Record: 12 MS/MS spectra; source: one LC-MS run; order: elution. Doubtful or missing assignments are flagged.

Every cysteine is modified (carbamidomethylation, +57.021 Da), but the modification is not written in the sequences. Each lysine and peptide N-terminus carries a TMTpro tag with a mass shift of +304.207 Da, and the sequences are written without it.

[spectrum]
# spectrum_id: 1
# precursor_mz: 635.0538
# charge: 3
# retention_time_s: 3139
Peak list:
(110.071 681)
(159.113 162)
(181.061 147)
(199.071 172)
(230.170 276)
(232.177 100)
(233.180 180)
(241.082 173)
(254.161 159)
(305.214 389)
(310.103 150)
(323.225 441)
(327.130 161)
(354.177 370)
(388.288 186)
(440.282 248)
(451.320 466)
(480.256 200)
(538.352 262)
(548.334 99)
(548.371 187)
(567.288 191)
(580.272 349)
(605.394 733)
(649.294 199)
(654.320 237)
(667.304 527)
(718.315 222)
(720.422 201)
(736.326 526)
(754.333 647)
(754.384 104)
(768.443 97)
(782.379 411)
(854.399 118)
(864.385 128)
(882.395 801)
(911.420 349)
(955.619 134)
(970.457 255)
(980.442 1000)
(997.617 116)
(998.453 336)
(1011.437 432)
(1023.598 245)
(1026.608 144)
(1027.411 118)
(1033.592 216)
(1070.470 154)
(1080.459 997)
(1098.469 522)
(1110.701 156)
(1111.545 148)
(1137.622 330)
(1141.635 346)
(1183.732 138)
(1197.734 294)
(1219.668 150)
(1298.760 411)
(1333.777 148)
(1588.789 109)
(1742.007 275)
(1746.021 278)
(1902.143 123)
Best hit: KAFLDN(deam)GPK [likely]
Peaks accounted for:
- 605.394: y3+
- 451.320: y1+
- 1298.760: b6+
- 305.214: cleaved tag
- 720.422: y4+
- 548.371: y2+
- 1183.732: b5+
- 955.619: b3+

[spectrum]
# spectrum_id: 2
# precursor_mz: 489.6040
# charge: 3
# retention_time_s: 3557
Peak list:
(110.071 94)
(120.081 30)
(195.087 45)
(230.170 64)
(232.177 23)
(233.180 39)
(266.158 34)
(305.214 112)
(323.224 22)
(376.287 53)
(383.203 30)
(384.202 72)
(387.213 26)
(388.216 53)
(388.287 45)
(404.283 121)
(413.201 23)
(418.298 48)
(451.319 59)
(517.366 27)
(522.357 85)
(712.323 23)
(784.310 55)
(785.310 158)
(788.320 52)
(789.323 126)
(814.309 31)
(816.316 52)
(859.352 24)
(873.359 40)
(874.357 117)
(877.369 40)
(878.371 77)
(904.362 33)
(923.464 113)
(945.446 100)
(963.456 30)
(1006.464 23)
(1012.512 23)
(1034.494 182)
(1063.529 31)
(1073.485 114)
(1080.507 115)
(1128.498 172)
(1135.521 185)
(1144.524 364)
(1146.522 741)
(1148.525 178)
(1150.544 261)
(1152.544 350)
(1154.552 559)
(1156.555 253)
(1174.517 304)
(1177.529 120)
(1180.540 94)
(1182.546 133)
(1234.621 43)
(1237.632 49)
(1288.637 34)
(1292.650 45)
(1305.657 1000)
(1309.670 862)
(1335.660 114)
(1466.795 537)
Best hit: VLCMDAK with a sodium ion in place of a proton (+21.982 Da); the site is not settled [long shot]
Peaks accounted for:
- 1466.795: parent+
- 404.283: b1+
- 305.214: cleaved tag
- 945.446: b5+
- 522.357: y2+
- 451.319: y1+
- 376.287: a1+
- 1063.529: y6+
- 517.366: b2+

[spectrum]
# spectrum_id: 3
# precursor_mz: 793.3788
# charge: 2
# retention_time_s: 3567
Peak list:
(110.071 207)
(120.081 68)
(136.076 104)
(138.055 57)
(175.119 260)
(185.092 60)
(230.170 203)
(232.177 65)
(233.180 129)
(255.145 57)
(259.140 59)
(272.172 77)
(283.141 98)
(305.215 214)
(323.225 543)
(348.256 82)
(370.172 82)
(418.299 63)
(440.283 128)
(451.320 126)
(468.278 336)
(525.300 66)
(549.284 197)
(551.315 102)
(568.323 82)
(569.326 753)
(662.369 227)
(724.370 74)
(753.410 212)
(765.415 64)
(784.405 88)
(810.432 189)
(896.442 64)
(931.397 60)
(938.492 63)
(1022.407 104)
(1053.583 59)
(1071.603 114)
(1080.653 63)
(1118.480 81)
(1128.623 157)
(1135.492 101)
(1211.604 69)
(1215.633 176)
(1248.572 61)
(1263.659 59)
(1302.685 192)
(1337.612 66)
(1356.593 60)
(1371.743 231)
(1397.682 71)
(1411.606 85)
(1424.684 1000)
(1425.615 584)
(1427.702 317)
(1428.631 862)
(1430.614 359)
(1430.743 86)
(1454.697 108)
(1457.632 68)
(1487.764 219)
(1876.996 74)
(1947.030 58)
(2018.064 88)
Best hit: YM(diox)ACCLLYR [toss-up]
Peaks accounted for:
- 468.278: b1+
- 175.119: y1+
- 305.215: cleaved tag
- 440.283: a1+
- 136.076: immonium Y
- 1022.407: b5+
- 1135.492: b6+
- 1118.480: y8+
- 1248.572: b7+

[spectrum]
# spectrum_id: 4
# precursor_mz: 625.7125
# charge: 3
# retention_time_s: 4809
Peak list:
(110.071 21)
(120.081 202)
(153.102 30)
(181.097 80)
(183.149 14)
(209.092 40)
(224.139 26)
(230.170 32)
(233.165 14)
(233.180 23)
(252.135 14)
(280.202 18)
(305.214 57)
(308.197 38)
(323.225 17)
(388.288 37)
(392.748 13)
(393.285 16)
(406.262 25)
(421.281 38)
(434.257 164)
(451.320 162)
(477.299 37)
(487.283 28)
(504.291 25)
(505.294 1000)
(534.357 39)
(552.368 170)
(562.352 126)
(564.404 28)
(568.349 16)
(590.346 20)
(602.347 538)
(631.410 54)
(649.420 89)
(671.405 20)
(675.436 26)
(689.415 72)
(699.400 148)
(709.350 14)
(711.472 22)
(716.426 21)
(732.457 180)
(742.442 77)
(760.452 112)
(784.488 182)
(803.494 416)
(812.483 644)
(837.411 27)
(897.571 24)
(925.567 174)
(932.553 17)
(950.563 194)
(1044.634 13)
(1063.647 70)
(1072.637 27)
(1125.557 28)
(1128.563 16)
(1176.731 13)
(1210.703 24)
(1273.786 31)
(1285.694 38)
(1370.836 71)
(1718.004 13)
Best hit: unassigned

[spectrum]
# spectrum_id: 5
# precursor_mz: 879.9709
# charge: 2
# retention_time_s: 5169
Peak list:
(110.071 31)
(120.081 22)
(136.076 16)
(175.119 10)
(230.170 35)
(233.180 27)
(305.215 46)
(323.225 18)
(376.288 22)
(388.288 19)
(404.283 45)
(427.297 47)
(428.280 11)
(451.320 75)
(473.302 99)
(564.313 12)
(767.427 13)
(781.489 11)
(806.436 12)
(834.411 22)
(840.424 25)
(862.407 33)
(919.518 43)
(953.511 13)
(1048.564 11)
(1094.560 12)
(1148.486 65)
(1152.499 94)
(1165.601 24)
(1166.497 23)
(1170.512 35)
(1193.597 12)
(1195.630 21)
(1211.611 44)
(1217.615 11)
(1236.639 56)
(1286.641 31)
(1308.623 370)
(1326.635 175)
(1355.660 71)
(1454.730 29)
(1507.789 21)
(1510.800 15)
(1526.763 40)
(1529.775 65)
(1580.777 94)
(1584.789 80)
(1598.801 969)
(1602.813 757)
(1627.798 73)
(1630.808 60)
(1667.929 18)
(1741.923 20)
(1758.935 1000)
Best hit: VCFELFADK, carrying a sodium ion in place of a proton (+21.982 Da) at an undetermined site [toss-up]
Peaks accounted for:
- 1758.935: parent+
- 1308.623: b8+
- 451.320: y1+
- 1355.660: y8+
- 305.215: cleaved tag
- 404.283: b1+
- 919.518: y5+
- 840.424: b4+
- 120.081: immonium F
- 376.288: a1+
- 1195.630: y7+
- 953.511: b5+
- 806.436: y4+
- 564.313: b2+
- 1048.564: y6+

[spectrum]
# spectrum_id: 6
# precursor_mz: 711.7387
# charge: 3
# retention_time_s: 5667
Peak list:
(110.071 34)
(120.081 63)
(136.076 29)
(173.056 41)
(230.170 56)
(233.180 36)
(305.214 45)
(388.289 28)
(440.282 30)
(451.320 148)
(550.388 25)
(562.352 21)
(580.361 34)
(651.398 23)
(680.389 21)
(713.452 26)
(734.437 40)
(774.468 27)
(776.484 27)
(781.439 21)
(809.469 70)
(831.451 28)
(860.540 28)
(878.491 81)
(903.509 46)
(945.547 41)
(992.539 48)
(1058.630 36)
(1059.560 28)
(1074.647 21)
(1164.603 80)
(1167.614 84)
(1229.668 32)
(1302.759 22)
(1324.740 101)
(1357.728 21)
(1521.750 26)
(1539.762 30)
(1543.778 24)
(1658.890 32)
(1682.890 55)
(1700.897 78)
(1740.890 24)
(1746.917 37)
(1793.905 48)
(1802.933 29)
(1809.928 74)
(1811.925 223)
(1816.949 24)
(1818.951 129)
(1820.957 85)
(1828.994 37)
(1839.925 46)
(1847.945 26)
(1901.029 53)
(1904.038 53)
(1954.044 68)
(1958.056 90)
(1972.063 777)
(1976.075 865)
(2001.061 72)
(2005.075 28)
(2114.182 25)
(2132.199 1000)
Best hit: GLSTLQAVLDSAAEK plus a sodium ion in place of a proton (+21.982 Da), site not determined [toss-up]
Peaks accounted for:
- 451.320: y1+
- 1324.740: b10+
- 809.469: y5+
- 1682.890: b14+
- 305.214: cleaved tag
- 580.361: y2+
- 1658.890: y13+
- 1229.668: y9+
- 1059.560: y7+
- 776.484: b5+
- 651.398: y3+
- 1074.647: b8+
- 562.352: b3+
- 1357.728: y10+

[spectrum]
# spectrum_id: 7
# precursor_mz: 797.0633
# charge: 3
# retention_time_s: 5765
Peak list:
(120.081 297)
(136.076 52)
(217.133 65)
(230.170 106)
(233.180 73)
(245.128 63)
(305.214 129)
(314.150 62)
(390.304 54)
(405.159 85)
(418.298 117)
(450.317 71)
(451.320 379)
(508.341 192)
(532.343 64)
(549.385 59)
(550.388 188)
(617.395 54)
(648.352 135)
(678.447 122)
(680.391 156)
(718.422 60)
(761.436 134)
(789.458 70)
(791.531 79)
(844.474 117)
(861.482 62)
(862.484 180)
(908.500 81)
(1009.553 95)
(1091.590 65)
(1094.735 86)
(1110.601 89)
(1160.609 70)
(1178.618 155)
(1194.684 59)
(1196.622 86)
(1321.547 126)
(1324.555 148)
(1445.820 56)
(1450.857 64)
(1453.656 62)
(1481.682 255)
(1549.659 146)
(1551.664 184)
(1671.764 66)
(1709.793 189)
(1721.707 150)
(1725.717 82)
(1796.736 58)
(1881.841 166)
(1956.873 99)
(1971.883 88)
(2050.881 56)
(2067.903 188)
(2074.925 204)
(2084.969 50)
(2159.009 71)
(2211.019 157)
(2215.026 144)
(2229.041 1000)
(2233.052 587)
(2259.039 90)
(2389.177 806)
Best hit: LNWAFNMYDLDGDGK + a sodium ion in place of a proton (+21.982 Da) (site open) [very likely]
Peaks accounted for:
- 2389.177: parent+
- 451.320: y1+
- 120.081: immonium F
- 1481.682: b9+
- 508.341: y2+
- 1709.793: b11+
- 1881.841: b13+
- 680.391: y4+
- 305.214: cleaved tag
- 418.298: b1+
- 1971.883: y14+
- 908.500: y6+
- 789.458: b4+
- 1671.764: y12+
- 532.343: b2+
- 1453.656: y10+
- 718.422: b3+
- 390.304: a1+
- 136.076: immonium Y

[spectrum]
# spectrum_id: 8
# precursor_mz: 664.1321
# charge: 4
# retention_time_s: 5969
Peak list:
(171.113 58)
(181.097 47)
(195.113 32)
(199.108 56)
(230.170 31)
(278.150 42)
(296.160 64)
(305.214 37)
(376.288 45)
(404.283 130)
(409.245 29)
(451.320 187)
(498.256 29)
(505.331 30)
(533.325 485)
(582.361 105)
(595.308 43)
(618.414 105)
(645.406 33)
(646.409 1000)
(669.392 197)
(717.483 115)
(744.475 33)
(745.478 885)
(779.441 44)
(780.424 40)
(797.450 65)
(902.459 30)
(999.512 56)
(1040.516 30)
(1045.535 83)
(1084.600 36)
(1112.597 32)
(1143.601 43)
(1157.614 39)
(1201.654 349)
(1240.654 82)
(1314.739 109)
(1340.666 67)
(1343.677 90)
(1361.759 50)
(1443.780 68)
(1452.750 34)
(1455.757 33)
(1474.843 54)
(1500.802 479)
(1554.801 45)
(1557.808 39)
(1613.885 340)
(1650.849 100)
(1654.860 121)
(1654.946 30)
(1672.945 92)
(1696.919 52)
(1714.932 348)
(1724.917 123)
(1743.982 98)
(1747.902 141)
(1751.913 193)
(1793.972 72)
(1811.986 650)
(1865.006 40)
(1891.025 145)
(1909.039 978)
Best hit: VELVPPTLGEIPTAIQSMK and a sodium ion in place of a proton (+21.982 Da), position not fixed by the fragments [very likely]
Peaks accounted for:
- 646.409: b3+
- 1909.039: y15+
- 745.478: b4+
- 1811.986: y14+
- 533.325: b2+
- 1500.802: y11+
- 1714.932: y13+
- 1613.885: y12+
- 669.392: y3+
- 451.320: y1+
- 1891.025: y15-H2O+
- 404.283: b1+
- 717.483: a4+
- 618.414: a3+
- 582.361: y2+
- 1743.982: b14+
- 1672.945: b13+
- 1793.972: y14-H2O+
- 1443.780: y10+
- 797.450: y4+
- 296.160: internal PPT
- 171.113: internal LG
- 199.108: internal PT
- 1474.843: b11+
- 1696.919: y13-H2O+
- 1361.759: b10+
- 181.097: internal PT-H2O
- 376.288: a1+
- 779.441: y4-H2O+
- 278.150: internal PPT-H2O
- 780.424: y4-NH3+
- 305.214: cleaved tag
- 195.113: internal PP
- 505.331: a2+
- 1654.946: b13-H2O+
- 409.245: internal PPTL

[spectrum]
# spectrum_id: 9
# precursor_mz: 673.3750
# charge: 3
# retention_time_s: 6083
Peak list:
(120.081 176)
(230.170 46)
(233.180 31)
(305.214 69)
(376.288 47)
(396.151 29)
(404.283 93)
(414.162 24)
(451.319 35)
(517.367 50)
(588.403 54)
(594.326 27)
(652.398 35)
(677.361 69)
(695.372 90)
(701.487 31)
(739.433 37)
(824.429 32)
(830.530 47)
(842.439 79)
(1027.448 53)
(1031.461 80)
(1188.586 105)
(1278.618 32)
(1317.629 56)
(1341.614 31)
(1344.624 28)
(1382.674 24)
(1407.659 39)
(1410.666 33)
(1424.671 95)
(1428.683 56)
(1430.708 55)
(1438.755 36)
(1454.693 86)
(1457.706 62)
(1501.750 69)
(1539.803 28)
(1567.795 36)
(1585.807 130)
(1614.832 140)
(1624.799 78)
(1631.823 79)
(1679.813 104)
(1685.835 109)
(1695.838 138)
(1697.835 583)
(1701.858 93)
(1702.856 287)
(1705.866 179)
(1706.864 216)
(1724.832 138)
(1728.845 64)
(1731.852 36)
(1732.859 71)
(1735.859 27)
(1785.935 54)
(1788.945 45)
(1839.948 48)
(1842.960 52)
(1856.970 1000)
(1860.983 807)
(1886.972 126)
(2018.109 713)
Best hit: VLAIEYFFEEK + a sodium ion in place of a proton (+21.982 Da) (site open) [toss-up]
Peaks accounted for:
- 2018.109: parent+
- 120.081: immonium F
- 1614.832: y10+
- 1188.586: y6+
- 404.283: b1+
- 305.214: cleaved tag
- 1501.750: y9+
- 1317.629: y7+
- 1430.708: y8+
- 588.403: b3+
- 517.367: b2+
- 830.530: b5+
- 376.288: a1+
- 1438.755: b9+
- 1567.795: b10+
- 451.319: y1+
- 701.487: b4+
- 1539.803: a10+

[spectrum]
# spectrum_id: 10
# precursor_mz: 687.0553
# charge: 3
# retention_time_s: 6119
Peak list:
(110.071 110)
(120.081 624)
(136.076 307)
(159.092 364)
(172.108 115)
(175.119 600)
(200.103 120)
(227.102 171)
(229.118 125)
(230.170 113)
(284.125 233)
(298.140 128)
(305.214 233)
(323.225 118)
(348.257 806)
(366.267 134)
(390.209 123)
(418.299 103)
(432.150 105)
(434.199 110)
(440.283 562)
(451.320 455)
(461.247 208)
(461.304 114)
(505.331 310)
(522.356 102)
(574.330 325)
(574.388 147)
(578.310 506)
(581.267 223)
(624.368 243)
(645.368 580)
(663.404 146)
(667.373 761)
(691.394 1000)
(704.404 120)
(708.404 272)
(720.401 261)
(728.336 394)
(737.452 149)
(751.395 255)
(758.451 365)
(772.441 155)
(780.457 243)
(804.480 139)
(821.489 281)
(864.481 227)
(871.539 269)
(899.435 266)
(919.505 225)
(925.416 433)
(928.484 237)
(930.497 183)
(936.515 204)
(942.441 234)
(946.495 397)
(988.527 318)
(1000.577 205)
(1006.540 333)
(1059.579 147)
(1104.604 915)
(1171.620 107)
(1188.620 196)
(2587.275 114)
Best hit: W(ox)VGGPEIELIAIATGGR [toss-up] or WVGGP(ox)EIELIAIATGGR [long shot]
These differ only in where the modification sits.
Peaks accounted for for the first candidate:
- 175.119: y1+
- 645.368: y7+
- 946.495: b6+
- 758.451: y8+
- 159.092: immonium W
- 574.330: y6+
- 871.539: y9+
- 720.401: b4+
- 928.484: b6-H2O+
- 284.125: internal GPE
- 305.214: cleaved tag
- 461.247: y5+
- 1000.577: y10+
- 1188.620: b8+
- 1059.579: b7+
- 390.209: y4+

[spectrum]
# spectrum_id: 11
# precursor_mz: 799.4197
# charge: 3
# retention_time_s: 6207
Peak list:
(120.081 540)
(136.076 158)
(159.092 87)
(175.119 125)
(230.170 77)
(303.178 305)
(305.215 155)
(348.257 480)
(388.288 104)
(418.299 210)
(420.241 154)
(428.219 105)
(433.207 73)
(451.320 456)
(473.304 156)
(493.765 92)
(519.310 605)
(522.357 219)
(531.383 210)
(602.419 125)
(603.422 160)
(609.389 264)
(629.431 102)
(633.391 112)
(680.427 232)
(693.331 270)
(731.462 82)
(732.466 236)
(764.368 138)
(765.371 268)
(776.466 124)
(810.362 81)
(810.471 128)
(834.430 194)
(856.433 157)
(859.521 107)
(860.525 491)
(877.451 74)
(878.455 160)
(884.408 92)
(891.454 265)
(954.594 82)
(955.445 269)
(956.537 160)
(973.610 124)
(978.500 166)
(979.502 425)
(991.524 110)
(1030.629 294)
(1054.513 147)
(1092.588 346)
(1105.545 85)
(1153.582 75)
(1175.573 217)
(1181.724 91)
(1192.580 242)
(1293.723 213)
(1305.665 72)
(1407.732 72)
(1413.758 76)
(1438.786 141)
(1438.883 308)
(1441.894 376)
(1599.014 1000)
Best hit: DVPW(diox)GVDSLITLAFQDQR [very likely]
Peaks accounted for:
- 519.310: b2+
- 120.081: immonium F
- 303.178: y2+
- 693.331: y5+
- 891.454: b5+
- 1192.580: b8+
- 834.430: b4+
- 978.500: y8+
- 305.215: cleaved tag
- 420.241: b1+
- 764.368: y6+
- 175.119: y1+
- 159.092: immonium W
- 1105.545: b7+
- 877.451: y7+
- 1305.665: b9+

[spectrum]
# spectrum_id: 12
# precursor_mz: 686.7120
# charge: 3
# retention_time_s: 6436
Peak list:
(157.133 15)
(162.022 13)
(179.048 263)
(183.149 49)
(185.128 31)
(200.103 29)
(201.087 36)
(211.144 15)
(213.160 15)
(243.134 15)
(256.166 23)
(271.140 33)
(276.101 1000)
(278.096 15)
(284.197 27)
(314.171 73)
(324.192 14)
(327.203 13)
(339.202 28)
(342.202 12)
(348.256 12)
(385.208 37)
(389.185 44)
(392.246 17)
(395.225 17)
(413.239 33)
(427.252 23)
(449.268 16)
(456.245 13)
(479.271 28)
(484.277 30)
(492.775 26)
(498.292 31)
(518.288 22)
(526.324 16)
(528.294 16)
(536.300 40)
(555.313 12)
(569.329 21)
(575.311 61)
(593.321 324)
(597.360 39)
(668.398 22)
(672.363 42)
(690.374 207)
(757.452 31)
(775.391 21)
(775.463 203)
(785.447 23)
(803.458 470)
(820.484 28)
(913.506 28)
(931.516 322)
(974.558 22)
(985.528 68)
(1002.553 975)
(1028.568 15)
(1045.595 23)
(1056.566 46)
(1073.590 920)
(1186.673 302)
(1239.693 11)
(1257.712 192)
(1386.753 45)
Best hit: SGSGPIQAALAELVALPC [near certain]
Peaks accounted for:
- 276.101: y2+
- 1002.553: b8+
- 1073.590: b9+
- 803.458: b6+
- 593.321: b4+
- 931.516: b7+
- 1186.673: b10+
- 179.048: y1+
- 690.374: b5+
- 775.463: a6+
- 1257.712: b11+
- 314.171: internal LAE
- 575.311: b4-H2O+
- 183.149: internal PI-CO
- 1056.566: y10+
- 1386.753: b12+
- 389.185: y3+
- 536.300: b3+
- 385.208: internal ALAE
- 201.087: internal AE
- 413.239: internal AELV
- 271.140: internal QAA
- 185.128: internal AL
- 200.103: internal QA
- 913.506: b7-H2O+
- 339.202: internal PIQ
- 284.197: internal LVA
- 256.166: internal AAL
- 785.447: b6-H2O+
- 427.252: internal LAEL
- 1045.595: a9+
- 974.558: a8+
- 518.288: b3-H2O+
- 392.246: b1+
- 449.268: b2+
- 157.133: internal AL-CO
- 211.144: internal PI
- 213.160: internal LV
- 243.134: internal EL
- 324.192: internal ELV-H2O
- 327.203: internal AALA
- 342.202: internal ELV
- 1239.693: b11-H2O+

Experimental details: This one is from Rattus norvegicus. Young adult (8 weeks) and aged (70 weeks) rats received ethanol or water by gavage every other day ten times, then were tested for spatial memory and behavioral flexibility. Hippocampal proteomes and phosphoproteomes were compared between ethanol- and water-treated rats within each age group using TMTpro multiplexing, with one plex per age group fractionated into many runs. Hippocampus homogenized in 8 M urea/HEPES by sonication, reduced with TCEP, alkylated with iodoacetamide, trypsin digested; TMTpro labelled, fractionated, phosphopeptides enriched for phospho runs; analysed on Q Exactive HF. Sample conditions: material: hippocampus; time: aged (70 weeks old at start); tmt mix: ethanol gavage and water gavage rats; fraction: 11. Digestion was done with trypsin. The mass spectrometer used for acquisition was Q Exactive HF.